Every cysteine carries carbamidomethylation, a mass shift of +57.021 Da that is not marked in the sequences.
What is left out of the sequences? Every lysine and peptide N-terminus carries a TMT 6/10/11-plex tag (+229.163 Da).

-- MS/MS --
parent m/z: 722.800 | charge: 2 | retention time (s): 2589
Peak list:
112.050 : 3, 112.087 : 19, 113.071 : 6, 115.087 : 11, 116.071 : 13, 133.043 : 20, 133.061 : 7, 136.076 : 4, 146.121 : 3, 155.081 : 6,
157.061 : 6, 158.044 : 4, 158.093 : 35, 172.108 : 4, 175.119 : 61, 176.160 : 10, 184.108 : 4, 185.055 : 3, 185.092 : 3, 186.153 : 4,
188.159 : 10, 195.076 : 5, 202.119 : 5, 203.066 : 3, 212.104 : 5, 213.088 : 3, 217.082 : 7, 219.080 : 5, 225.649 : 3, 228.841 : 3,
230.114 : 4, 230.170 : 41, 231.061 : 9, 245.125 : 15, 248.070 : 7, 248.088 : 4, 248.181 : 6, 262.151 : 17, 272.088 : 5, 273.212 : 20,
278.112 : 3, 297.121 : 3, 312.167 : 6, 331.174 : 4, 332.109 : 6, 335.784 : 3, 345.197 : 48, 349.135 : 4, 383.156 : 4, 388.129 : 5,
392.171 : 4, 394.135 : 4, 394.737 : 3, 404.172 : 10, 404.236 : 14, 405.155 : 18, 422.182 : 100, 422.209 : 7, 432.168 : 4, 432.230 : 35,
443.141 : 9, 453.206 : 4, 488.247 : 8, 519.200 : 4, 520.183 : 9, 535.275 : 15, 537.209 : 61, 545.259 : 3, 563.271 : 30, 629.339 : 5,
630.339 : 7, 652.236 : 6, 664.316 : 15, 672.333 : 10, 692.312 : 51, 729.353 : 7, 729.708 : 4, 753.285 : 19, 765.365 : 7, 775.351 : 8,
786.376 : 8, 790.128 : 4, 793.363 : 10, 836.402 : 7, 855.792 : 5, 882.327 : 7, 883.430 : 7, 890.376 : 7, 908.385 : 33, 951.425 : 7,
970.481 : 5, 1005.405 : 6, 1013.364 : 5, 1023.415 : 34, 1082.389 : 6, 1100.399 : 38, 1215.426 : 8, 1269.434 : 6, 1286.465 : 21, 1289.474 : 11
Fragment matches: 175.12 [y1], 262.15 [y2], 422.18 [y3], 537.21 [y4], 652.24 [y5], 753.29 [y6], 882.33 [y7], 1013.36 [y8], 1100.40 [y9], 345.20 [b1], 432.23 [b2], 563.27 [b3], 692.31 [b4], 793.36 [b5], 908.39 [b6], 1023.42 [b7], 158.09 [y1-NH3], 245.13 [y2-NH3], 404.17 [y3-H2O], 405.16 [y3-NH3], 519.20 [y4-H2O], 520.18 [y4-NH3], 1082.39 [y9-H2O], 545.26 [b3-H2O], 775.35 [b5-H2O], 890.38 [b6-H2O], 1005.41 [b7-H2O], 404.24 [a2], 535.28 [a3], 664.32 [a4], 765.37 [a5], 203.07 [internal DD-CO], 217.08 [internal TD], 219.08 [internal SM], 231.06 [internal DD], 248.07 [internal CS], 332.11 [internal TDD], 112.09 [immonium R-NH3], 133.04 [immonium C(cam)], 230.17 [tag ion]
Likeliest peptide: DSMETDDCSR
Estimated confidence: 0.99
PTMs: only the fixed ones | Formula: C51[13C]4H90N15[15N]O25S2 | Share of listed intensity explained: 70% | Bonds covered: 9 of 9 | From protein: Nucleoporin NUP188 (NUP188, Q5SRE5) | Neutral mass: 1443.585 Da

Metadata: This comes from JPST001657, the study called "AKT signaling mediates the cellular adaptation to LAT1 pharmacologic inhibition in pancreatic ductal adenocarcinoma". Sampled organism(s): Homo sapiens. Conditions of this sample: strain: MIA PaCa-2; material: cells. Digested with trypsin. These spectra were measured on Q Exactive.